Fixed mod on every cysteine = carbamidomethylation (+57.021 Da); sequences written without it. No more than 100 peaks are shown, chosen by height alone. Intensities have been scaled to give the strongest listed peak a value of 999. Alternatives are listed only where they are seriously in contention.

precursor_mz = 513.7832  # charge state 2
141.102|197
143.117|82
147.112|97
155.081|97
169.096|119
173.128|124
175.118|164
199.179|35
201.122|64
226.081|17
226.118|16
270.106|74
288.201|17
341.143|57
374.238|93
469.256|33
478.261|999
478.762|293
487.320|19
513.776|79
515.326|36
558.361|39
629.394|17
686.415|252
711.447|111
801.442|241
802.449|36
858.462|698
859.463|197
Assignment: APGN(deam)GAAIGGLK (moderate, 75%); APGN(deam)GAALGGLK (very weak, 20%)
Leucine and isoleucine cannot be told apart here.
Neutral mass: 1025.552 Da
Fragment matches (first sequence):
147.11,y1
374.24,y4
487.32,y5
558.36,y6
629.39,y7
686.42,y8
801.44,y9
858.46,y10
478.26,y11²⁺
169.10,b2
226.12,b3
341.14,b4
141.10,a2
513.78,p²⁺
155.08,int PG
270.11,int PGN(deam)
478.76,y11²⁺ M+1
802.45,y9 M+1
859.46,y10 M+1

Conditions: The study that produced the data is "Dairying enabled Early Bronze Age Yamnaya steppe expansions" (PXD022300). Proteolysis was carried out with trypsin. For these measurements the instrument was Q Exactive HF.